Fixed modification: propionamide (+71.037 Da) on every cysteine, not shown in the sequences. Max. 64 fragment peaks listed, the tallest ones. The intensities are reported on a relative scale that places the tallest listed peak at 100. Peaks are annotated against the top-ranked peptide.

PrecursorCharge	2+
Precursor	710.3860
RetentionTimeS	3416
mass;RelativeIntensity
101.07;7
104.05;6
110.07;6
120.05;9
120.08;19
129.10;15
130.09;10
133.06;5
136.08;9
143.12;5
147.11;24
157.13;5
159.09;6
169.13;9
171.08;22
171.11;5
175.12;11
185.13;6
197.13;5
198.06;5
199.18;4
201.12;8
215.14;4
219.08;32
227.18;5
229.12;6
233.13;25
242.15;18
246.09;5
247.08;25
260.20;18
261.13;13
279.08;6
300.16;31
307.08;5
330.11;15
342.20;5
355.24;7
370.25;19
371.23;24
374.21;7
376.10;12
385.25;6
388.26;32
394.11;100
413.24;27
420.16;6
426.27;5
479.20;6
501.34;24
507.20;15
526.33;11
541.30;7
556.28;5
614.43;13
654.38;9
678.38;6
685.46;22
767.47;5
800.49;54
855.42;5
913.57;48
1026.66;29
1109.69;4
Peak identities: Q immonium at 101.07; M immonium at 104.05; y1-H2O at 129.10; y1-NH3 at 130.09; y1 at 147.11; int. AL-CO at 157.13; int. AL at 185.13; int. LL-CO at 199.18; int. LD-CO at 201.12; a2 at 219.08; int. LL at 227.18; int. LD at 229.12; int. M[Oxidation]L-CO at 233.13; int. IQ at 242.15; b2 at 247.08; y2 at 260.20; int. M[Oxidation]L at 261.13; int. MM[Oxidation] at 279.08; int. LDA at 300.16; b3-CH4SO at 330.11; int. LLD at 342.20; int. LIQ at 355.24; y3-H2O at 370.25; y3-NH3 at 371.23; int. M[Oxidation]LL at 374.21; b3-H2O at 376.10; y3 at 388.26; b3 at 394.11; int. LLDA at 413.24; int. ALIQ at 426.27; a4 at 479.20; y4 at 501.34; b4 at 507.20; b5-CH4SO at 556.28; y5 at 614.43; p-CH4SO++ at 678.38; y6 at 685.46; y7 at 800.49; b8-CH4SO at 855.42; y8 at 913.57; y9 at 1026.66; y10-CH4SO at 1109.69
Potential peptides:
- DMM[Oxidation]LLDALIQLK, firm, 99%
Mods: oxidation on M3 | Formula: C62H110N14O19S2 | Monoisotopic mass: 1418.7513 Da | Bond coverage: 10 of 11 | Measured neutral mass: 1418.757 Da | Order taken from the database: D1-M2

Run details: Proteins were proteolysed with trypsin. The spectra were recorded on Q Exactive.